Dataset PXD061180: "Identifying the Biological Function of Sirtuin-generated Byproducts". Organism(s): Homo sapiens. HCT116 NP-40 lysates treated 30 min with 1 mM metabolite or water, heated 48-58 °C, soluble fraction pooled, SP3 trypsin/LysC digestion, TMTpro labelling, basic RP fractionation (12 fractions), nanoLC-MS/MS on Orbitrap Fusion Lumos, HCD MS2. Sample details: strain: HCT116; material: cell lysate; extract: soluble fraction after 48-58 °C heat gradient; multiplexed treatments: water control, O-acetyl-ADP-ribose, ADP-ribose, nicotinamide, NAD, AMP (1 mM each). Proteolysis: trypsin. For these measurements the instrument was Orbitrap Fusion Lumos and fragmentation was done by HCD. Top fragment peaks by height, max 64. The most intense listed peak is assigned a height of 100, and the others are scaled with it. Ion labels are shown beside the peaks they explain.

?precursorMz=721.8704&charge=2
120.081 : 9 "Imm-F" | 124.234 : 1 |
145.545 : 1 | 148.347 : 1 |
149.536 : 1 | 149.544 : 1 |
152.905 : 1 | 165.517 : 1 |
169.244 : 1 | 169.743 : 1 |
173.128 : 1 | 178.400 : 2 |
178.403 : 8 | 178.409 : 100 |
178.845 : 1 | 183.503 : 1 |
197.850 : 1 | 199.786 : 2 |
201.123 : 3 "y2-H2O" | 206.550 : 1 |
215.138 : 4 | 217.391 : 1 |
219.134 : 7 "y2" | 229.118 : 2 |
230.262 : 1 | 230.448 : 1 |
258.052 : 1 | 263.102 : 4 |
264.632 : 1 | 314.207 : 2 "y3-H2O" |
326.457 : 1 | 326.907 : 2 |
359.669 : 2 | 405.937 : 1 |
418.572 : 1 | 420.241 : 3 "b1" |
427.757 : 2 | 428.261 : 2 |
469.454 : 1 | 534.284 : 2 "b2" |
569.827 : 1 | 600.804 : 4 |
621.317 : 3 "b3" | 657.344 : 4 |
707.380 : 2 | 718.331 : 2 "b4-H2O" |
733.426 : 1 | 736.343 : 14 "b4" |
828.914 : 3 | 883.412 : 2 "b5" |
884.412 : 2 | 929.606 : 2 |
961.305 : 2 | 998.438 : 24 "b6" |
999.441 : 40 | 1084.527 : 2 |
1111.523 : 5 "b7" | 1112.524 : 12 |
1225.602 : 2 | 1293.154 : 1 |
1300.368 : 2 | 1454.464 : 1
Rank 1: [+304.2071]-DNSDFDLLTV
ID confidence: 0.99
Mods: a TMTpro tag on the N-terminus
Molecular formula: C57[13C]7H100N12[15N]2O23
Mass error: +0.1 ppm
Matched intensity: 24%
Protein match: Eukaryotic translation initiation factor 3 subunit D (EIF3D, O15371)
Residues: 282-291
Observed mass: 1441.726 Da
Termini: one end was not made by the enzyme
Order not shown by the fragments: T9-V10